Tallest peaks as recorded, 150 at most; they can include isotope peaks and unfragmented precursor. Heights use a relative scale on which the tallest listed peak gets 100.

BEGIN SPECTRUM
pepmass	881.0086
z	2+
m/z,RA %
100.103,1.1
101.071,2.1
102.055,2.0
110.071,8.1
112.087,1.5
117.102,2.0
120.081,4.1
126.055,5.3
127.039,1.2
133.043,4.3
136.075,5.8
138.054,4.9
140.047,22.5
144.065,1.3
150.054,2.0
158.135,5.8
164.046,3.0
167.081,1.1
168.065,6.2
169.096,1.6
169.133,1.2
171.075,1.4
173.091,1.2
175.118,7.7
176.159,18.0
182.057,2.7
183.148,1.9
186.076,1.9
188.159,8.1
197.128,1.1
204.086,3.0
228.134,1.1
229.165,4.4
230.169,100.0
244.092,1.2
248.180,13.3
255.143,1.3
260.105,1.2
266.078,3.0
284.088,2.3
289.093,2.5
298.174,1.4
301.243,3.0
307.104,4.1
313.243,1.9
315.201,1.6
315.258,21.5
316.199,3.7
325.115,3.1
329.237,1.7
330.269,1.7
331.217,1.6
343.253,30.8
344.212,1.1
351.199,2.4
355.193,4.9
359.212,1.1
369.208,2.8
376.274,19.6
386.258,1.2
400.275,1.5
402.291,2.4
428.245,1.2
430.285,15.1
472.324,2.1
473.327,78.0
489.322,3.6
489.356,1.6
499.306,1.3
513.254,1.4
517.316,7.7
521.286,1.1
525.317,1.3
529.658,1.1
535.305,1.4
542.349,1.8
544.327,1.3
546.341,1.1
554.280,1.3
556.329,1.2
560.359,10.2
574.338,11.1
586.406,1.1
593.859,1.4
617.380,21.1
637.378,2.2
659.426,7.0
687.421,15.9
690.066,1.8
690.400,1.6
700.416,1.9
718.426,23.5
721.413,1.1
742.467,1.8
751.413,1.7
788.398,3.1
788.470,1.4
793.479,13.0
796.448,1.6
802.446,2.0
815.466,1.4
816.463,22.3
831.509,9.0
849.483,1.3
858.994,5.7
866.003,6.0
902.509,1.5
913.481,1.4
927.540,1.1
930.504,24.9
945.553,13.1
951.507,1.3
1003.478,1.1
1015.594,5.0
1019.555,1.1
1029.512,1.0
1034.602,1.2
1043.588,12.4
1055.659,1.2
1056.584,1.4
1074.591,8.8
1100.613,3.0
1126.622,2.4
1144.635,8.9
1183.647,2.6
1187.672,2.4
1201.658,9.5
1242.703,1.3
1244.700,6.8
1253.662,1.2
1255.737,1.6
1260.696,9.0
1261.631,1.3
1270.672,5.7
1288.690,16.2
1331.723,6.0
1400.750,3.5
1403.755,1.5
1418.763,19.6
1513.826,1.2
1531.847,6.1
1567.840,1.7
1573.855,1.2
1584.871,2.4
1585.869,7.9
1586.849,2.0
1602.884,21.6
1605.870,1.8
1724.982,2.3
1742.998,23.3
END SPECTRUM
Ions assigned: y1 at 376.274, y2 at 473.327, y3 at 560.359, y4 at 617.380, y5 at 718.426, y6 at 831.509, y7 at 945.553, y8 at 1074.591, y9 at 1187.672, y10 at 1244.700, y11 at 1331.723, y12 at 1418.763, b1 at 343.253, b2 at 430.285, b3 at 517.316, b4 at 574.338, b5 at 687.421, b6 at 816.463, b7 at 930.504, b8 at 1043.588, b9 at 1144.635, b10 at 1201.658, b11 at 1288.690, y3-H2O at 542.349, y5-H2O at 700.416, y7-H2O at 927.540, y8-H2O at 1056.584, y12-H2O at 1400.750, b3-H2O at 499.306, b4-H2O at 556.329, b7-NH3 at 913.481, b9-H2O at 1126.622, b10-H2O at 1183.647, b11-H2O at 1270.672, a1 at 315.258, a2 at 402.291, a3 at 489.322, a4 at 546.341, a5 at 659.426, a6 at 788.470, a7 at 902.509, a8 at 1015.594, a11 at 1260.696, NL internal at 228.134, Q(deam)N internal at 244.092, whole tag at 230.169
First choice: (tmt)-ISSGLQ(deam)NLTGSPK(tmt)
P(correct): 99%
Mods: a TMT 6/10/11-plex tag on the N-terminus, deamidation on Q6 and a TMT 6/10/11-plex tag on K13
Molecular formula: C71[13C]8H135N17[15N]2O25
Theoretical neutral mass: 1760.0086 Da
Precursor error: -3.4 ppm
Backbone bonds with an ion: 12 of 12
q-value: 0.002
Protein match: Acidic leucine-rich nuclear phosphoprotein 32 family member A (NEMVEDRAFT_v1g104042, A7S469)
Position in protein: 72-84
Taxon: Nematostella vectensis
Order not shown by the fragments: none

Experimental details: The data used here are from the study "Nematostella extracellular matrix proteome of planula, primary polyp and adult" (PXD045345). The analysed material came from Nematostella vectensis. Sample details: material: decellularized mesoglea (extracellular matrix). Enzymatic digestion was performed using trypsin. Tandem mass spectra were obtained on Q Exactive.